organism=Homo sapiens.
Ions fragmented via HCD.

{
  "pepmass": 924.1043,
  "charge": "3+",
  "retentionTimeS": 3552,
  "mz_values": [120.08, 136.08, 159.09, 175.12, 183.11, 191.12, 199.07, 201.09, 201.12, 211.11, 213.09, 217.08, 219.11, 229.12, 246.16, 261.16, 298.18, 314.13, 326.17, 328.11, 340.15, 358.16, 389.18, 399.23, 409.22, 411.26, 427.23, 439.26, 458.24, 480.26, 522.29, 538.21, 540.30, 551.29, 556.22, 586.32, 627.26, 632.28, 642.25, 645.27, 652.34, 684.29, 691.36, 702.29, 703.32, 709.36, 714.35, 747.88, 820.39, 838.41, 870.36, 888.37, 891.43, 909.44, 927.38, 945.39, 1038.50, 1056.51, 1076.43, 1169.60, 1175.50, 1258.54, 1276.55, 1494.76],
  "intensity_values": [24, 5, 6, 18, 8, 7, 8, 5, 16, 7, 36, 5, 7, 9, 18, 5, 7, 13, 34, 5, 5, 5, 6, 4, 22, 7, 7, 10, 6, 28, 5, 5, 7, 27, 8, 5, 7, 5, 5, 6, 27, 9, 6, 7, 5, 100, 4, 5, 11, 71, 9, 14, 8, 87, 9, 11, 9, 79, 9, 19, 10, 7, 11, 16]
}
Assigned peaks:
  175.12 y1
  246.16 y2
  409.22 y3
  480.26 y4
  551.29 y5
  652.34 y6
  709.36 y7
  838.41 y8
  909.44 y9
  1056.51 y10
  1169.60 y11
  1494.76 y14
  747.88 y14²⁺
  229.12 b2
  358.16 b3
  645.27 b6
  702.29 b7
  888.37 b8
  945.39 b9
  1076.43 b10
  1175.50 b11
  1276.55 b12
  691.36 y7-H2O
  820.39 y8-H2O
  891.43 y9-H2O
  1038.50 y10-H2O
  211.11 b2-H2O
  340.15 b3-H2O
  556.22 b5-H2O
  627.26 b6-H2O
  684.29 b7-H2O
  870.36 b8-H2O
  927.38 b9-H2O
  1258.54 b12-H2O
  201.12 a2
  191.12 internal FA-CO
  199.07 internal ES-H2O
  201.09 internal EA
  213.09 internal PD
  217.08 internal ES
  219.11 internal FA
  261.16 internal LF
  298.18 internal VTP
  314.13 internal TPD
  326.17 internal PDL
  389.18 internal GMVT
  439.26 internal PDLL
  586.32 internal PDLLF
  120.08 immonium F
  136.08 immonium Y
  159.09 immonium W
Match: EVESEAGWGMVTPDLLFAEGTAAYAR
Chance of being right: 99%
Modified residues: none | Chemical formula: C123H184N30O41S | Matched intensity: 92% | Backbone bonds with an ion: 20 of 25 | Precursor neutral mass: 2769.291 Da | Residues whose order the peaks leave open: E1-V2, S4-A6, P13-L15